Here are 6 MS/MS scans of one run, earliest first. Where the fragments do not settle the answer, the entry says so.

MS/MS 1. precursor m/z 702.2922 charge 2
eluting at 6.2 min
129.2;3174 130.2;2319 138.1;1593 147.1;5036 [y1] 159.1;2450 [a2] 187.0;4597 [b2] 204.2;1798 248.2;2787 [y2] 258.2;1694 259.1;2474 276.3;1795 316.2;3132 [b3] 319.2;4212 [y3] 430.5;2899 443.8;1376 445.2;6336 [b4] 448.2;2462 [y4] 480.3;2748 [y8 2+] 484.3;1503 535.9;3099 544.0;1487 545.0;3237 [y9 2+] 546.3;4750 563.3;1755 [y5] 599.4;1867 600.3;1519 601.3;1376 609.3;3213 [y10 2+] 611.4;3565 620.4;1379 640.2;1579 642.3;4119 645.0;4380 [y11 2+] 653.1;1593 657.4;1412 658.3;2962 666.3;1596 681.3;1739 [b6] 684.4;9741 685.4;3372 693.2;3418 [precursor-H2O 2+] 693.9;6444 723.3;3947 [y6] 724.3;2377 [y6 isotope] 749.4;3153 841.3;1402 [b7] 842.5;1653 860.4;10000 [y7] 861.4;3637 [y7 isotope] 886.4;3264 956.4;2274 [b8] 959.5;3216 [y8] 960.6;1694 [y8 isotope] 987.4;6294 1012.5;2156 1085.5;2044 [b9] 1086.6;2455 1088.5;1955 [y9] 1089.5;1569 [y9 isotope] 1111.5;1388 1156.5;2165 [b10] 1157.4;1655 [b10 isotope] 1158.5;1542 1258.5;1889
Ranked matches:
* DAQ[Deamidated]EVHC[Carbamidomethyl]DEATK, 99%
PTMs: deamidation on Q3 and carbamidomethylation on C7; Intensity explained: 48%; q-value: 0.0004; Order not fixed by the main ion series: none

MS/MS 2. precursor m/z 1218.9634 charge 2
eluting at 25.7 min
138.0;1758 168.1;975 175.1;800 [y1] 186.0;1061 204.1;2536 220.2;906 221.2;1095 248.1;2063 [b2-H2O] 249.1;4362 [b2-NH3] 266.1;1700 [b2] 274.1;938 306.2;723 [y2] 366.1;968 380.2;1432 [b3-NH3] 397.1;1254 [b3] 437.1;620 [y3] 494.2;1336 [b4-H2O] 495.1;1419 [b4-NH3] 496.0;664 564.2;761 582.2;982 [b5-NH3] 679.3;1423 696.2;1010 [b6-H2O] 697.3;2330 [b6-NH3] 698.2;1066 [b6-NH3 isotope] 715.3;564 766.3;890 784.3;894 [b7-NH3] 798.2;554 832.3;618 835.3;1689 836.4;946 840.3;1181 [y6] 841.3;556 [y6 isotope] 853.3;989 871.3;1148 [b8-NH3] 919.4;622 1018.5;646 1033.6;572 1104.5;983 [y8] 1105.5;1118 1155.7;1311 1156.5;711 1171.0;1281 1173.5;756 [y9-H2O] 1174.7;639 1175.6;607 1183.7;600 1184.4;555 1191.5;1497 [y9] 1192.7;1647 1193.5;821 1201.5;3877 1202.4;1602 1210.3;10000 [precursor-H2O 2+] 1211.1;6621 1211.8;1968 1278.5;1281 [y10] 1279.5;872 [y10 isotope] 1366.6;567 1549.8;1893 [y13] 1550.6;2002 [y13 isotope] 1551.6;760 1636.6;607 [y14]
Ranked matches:
* QHMDSDSSPSSSSTYC[Carbamidomethyl]NQ[Deamidated]MMR, 75%
* QHMDSDSSPSSSSTYC[Carbamidomethyl]N[Deamidated]QMMR, 20%

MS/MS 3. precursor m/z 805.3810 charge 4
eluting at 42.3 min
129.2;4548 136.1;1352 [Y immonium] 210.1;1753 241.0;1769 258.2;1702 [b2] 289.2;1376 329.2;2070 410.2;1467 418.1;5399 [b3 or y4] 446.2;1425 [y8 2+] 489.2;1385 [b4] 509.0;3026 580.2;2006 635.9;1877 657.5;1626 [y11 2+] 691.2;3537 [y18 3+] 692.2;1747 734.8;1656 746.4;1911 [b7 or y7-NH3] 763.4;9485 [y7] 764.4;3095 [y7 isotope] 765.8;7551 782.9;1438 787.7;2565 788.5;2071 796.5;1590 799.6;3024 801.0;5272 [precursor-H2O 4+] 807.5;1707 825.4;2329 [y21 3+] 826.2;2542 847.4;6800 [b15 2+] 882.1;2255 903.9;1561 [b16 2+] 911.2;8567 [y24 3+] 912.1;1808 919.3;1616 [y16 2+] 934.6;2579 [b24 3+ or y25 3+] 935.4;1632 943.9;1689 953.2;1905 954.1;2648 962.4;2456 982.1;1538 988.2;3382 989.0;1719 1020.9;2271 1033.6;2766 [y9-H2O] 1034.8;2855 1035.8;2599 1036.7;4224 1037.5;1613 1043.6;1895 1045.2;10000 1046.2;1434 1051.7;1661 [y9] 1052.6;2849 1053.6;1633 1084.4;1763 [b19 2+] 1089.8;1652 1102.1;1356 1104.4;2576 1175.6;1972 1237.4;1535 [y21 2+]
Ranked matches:
* C[Carbamidomethyl]PC[Carbamidomethyl]ASGLLC[Carbamidomethyl]Q[Deamidated]PHSHSLVYVC[Carbamidomethyl]KPTFVGSR, 30%

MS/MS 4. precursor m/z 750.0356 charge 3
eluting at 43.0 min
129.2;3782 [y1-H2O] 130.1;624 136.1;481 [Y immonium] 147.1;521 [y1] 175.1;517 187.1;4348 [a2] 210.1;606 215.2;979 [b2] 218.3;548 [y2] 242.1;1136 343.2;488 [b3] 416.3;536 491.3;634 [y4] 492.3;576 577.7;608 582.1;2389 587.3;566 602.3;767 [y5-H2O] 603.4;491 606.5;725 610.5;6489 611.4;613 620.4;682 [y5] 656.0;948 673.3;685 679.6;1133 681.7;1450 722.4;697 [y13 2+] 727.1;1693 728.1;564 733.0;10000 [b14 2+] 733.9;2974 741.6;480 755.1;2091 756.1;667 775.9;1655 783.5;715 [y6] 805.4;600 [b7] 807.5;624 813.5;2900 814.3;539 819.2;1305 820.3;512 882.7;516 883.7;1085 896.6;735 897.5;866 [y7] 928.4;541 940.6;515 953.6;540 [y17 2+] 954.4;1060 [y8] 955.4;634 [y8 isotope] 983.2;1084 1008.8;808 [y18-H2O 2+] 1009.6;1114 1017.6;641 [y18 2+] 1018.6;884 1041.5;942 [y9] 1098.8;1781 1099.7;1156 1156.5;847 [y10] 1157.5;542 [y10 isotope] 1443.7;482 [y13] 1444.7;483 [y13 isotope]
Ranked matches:
* TLQIIHVSEADSGNYQ[Deamidated]C[Carbamidomethyl]IAK, 90%
PTMs: deamidation on Q16 and carbamidomethylation on C17; Intensity explained: 42%; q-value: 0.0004; Order not fixed by the main ion series: T1-L2, I4-V7, S8-A10, C17-I18

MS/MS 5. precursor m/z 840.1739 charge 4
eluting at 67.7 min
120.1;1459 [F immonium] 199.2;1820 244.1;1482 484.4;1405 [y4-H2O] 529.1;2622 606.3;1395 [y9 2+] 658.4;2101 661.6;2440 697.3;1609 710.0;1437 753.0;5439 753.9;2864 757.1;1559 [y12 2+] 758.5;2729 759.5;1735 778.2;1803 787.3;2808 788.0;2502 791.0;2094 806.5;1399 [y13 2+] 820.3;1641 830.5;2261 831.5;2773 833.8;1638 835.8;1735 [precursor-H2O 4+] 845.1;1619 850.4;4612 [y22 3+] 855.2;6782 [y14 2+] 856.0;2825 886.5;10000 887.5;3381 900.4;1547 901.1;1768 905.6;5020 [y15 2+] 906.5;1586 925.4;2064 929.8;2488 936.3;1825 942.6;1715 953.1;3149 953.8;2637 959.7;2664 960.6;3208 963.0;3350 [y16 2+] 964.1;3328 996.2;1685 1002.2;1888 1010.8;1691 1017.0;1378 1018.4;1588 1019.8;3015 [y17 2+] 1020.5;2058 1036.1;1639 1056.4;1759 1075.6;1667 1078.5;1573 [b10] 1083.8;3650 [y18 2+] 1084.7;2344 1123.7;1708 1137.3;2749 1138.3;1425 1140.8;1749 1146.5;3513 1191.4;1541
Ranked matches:
* FTLSC[Carbamidomethyl]AEPATLQLDTPVADDRWHMVLLTR with an M+1 precursor, 80%
* FTLSC[Carbamidomethyl]AEPATLQ[Deamidated]LDTPVADDRWHMVLLTR, 10%

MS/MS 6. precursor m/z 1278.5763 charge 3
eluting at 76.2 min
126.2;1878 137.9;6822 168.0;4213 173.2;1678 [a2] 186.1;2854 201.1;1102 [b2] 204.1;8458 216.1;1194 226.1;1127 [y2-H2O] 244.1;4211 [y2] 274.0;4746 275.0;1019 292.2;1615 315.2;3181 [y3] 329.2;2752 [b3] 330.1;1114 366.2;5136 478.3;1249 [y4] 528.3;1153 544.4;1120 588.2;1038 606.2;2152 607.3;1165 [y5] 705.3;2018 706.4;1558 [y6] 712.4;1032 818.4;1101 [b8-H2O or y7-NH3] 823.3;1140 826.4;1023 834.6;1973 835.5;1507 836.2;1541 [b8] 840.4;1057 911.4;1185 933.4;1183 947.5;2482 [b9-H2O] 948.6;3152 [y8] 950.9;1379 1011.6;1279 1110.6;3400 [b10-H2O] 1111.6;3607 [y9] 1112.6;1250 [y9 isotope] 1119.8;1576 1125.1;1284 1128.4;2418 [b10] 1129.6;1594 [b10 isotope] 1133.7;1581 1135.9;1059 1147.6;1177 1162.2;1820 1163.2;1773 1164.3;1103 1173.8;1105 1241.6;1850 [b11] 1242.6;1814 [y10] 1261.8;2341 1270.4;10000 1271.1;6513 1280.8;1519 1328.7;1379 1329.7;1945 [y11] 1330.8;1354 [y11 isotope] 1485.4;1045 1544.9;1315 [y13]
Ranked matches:
* SIQYTDAGEYIC[Carbamidomethyl]TASNTIGQ[Deamidated]DSQSMYLEVQ[Deamidated]YAPK, 40%
* SIQYTDAGEYIC[Carbamidomethyl]TASN[Deamidated]TIGQDSQSMYLEVQ[Deamidated]YAPK, 35%
* SIQYTDAGEYIC[Carbamidomethyl]TASNTIGQDSQ[Deamidated]SMYLEVQ[Deamidated]YAPK, 10%

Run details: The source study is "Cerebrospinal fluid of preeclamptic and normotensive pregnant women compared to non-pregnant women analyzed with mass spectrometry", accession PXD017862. The sample analysed here came from Homo sapiens. The sample: material: cerebrospinal fluid. Proteins were subjected to digestion with trypsin. The measurements used Orbitrap Fusion Lumos as the mass spectrometer and HCD for fragmentation. Fragment m/z values are accurate only to about 0.5.